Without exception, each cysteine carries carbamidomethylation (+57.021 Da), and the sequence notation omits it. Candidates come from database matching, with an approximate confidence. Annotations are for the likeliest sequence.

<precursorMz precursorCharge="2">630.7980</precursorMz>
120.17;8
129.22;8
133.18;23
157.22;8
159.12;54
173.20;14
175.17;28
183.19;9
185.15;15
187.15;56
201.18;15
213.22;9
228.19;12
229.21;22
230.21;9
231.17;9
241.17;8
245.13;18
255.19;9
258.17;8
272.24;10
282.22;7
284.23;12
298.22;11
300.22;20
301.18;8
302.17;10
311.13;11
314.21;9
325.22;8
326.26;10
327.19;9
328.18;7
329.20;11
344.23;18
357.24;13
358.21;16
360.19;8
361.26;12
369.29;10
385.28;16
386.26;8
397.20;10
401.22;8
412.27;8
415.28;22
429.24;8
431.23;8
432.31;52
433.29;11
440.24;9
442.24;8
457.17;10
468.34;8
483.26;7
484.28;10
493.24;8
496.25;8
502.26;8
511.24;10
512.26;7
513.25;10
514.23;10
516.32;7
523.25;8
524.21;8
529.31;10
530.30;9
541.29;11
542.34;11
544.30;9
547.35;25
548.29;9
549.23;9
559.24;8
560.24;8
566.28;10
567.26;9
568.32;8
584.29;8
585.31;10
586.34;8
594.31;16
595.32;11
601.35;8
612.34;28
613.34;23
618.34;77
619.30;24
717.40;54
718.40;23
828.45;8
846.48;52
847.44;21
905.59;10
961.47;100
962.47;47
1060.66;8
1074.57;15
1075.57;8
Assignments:
175.17,y1 +R
361.26,y2 +W
432.31,y3 +A
547.35,y4 +D
618.34,y5 +A
717.40,y6 +V
846.48,y7 +E
961.47,y8 +D
1074.57,y9 +L
187.15,b2 +DA
300.22,b3 +L
415.28,b4 +D
544.30,b5 +E
157.22,y1-H2O
344.23,y2-NH3
601.35,y5-NH3
828.45,y7-H2O
282.22,b3-H2O
397.20,b4-H2O
272.24,a3
516.32,a5
433.29,y3 M+1
548.29,y4 M+1
619.30,y5 M+1
718.40,y6 M+1
847.44,y7 M+1
962.47,y8 M+1
1075.57,y9 M+1
Candidate peptides:
1. DALDEVADAWR	0.99
Modified residues: none | Calculated mass: 1259.5782 Da | Matched intensity: 48% | Cleavages seen: 9 of 10 | Protein match: Uncharacterized protein (Tb10.26.0440, Q389J4) | Protein positions: 713-723 | Measured neutral mass: 1259.581 Da | Residues whose order the peaks leave open: D1-A2

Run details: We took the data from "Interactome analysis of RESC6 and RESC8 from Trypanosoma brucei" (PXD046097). The sample under study is from Trypanosoma brucei. The sample: strain: procyclic form 29-13; material: mitochondrial extract; extract: streptavidin pulldown of biotinylated proteins; genotype: RESC6-TurboID, RESC14 RNAi. Digestion was done with trypsin. Spectra were acquired by HCD fragmentation; the instrument was Orbitrap Fusion Lumos. Expect fragment mass errors of up to 0.5 m/z.